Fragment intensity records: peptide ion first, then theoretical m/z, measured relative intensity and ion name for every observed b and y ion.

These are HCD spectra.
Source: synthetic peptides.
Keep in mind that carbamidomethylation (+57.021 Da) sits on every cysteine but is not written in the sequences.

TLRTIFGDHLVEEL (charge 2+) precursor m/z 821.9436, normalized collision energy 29
132.102 38 [y1]; 215.139 5 [b2]; 261.145 30 [y2]; 371.240 25 [b3]; 390.187 23 [y3]
452.748 8 [b8(2+)]; 489.255 20 [y4]; 521.277 1000 [b9(2+)]; 577.819 722 [b10(2+)]; 585.372 39 [b5]
602.340 6 [y5]; 627.354 492 [b11(2+)]; 691.875 495 [b12(2+)]; 714.878 8 [y12(2+)]; 732.440 50 [b6]
739.398 30 [y6]; 756.396 428 [b13(2+)]; 789.462 19 [b7]; 904.489 252 [b8]; 911.447 16 [y8]
1041.548 139 [b9]; 1058.515 18 [y9]; 1154.632 91 [b10]; 1253.700 53 [b11]; 1272.647 10 [y11]
1382.743 11 [b12]

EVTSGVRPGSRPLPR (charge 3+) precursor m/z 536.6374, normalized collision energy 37
175.119 306 [y1]; 229.118 340 [b2]; 272.172 66 [y2]; 440.262 373 [y8(2+)]; 482.309 580 [y4]
485.751 376 [b10(2+)]; 563.802 163 [b11(2+)]; 596.357 142 [y11(2+)]; 639.873 341 [y12(2+)]; 668.870 94 [b13(2+)]
690.397 1000 [y13(2+)]; 739.931 106 [y14(2+)]; 879.516 62 [y8]

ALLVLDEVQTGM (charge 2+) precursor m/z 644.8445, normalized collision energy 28
150.058 629 [y1]; 185.128 536 [b2]; 207.080 733 [y2]; 298.213 1000 [b3]; 308.127 614 [y3]
397.281 673 [b4]; 436.186 307 [y4]; 510.365 185 [b5]; 535.254 81 [y5]; 625.392 125 [b6]
664.297 56 [y6]; 754.435 292 [b7]; 853.503 227 [b8]; 892.408 119 [y8]; 981.562 117 [b9]
991.477 62 [y9]; 1082.609 80 [b10]

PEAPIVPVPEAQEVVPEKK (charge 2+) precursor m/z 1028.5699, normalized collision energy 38
147.113 30 [y1]; 227.103 699 [b2]; 275.208 152 [y2]; 298.140 1000 [b3]; 395.193 163 [b4]
404.250 14 [y3]; 501.303 495 [y4]; 508.277 276 [b5]; 600.372 142 [y5]; 607.345 133 [b6]
627.340 95 [y11(2+)]; 699.440 39 [y6]; 704.398 34 [b7]; 774.935 10 [y14(2+)]; 803.466 14 [b8]
828.483 46 [y7]; 956.541 31 [y8]; 1027.578 60 [y9]; 1253.674 208 [y11]; 1352.742 24 [y12]
1449.795 293 [y13]; 1548.863 26 [y14]